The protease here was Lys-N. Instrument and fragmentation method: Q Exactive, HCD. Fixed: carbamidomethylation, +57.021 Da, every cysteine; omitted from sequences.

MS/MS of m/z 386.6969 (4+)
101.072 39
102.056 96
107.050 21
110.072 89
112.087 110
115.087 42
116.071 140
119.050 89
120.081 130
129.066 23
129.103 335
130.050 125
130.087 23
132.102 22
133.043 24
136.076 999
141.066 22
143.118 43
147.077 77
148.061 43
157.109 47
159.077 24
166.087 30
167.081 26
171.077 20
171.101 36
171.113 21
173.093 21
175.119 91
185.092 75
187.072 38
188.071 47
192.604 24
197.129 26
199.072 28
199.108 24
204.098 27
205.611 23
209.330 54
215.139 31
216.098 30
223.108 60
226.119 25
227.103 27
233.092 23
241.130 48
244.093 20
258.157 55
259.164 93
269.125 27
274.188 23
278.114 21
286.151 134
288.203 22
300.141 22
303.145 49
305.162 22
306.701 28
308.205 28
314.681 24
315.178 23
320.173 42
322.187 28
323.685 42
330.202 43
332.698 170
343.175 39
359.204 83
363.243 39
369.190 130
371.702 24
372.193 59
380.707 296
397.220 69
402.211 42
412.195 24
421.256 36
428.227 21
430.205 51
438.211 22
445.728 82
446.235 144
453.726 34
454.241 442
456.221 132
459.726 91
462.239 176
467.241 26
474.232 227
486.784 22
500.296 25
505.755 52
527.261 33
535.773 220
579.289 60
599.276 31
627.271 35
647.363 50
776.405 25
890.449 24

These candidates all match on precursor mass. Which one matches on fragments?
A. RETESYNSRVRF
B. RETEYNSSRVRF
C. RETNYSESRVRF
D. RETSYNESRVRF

RETSYNESRVRF, candidate D. A count of matched b and y ions gives 6 for A, 6 for B, 7 for C and 10 for D.

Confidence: secure
Annotation:
m/z 166.09: y1
m/z 322.19: y2
m/z 421.26: y3
m/z 332.70: y5^2
m/z 397.22: y6^2
m/z 454.24: y7^2
m/z 535.77: y8^2
m/z 579.29: y9^2
m/z 286.15: b2
m/z 474.23: b4
m/z 305.16: y2-17
m/z 647.36: y5-17
m/z 776.41: y6-17
m/z 890.45: y7-17
m/z 445.73: y7-17^2
m/z 527.26: y8-17^2
m/z 269.13: b2-17
m/z 369.19: b3-18
m/z 456.22: b4-18
m/z 258.16: a2
m/z 359.20: a3
m/z 446.24: a4
m/z 216.10: internal NE-28
m/z 244.09: internal NE
m/z 278.11: internal YN
m/z 102.06: imm. E
m/z 112.09: imm. R-17
m/z 120.08: imm. F
m/z 136.08: imm. Y